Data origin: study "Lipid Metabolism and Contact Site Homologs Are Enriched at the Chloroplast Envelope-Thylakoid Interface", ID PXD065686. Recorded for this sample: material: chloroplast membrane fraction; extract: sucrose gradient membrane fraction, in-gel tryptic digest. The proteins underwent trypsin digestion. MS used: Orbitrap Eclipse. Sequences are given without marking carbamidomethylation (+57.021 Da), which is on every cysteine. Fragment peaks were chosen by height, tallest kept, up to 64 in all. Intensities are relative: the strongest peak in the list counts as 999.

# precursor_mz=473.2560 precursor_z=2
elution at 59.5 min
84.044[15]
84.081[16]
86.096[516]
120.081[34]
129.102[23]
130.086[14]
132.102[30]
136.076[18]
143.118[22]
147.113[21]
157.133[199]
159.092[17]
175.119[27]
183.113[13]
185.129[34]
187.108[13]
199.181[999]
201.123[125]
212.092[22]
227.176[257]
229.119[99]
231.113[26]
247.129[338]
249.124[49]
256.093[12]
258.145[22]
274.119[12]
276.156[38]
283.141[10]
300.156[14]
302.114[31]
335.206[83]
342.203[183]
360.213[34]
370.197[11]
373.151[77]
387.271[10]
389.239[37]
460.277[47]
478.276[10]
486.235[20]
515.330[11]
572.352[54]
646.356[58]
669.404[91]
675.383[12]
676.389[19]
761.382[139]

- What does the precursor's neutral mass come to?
  Subtract 1.00728 from the m/z and multiply the result by 2: 944.497 Da.

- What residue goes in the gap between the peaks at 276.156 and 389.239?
  A difference of 113.083 is observed; it matches leucine or isoleucine (L/I), residue mass 113.084.

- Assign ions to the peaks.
  m/z 147.113: y1 +K
m/z 276.156: y2 +E
m/z 389.239: y3 +L
m/z 460.277: y4 +A
m/z 646.356: y5 +W
m/z 761.382: y6 +D
m/z 185.129: b2 +AL
m/z 300.156: b3 +D
m/z 486.235: b4 +W
m/z 129.102: y1-H2O
m/z 130.086: y1-NH3
m/z 258.145: y2-H2O
m/z 157.133: a2
m/z 373.151: DWA internal
m/z 84.044: imm(E-H2O)
m/z 84.081: imm(K-NH3)
m/z 86.096: imm(L/I)
m/z 159.092: imm(W)

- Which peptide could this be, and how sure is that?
  ALDWALEK
Confidence in the match: 0.99

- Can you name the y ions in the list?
  y1, y2, y3, y4, y5 and y6.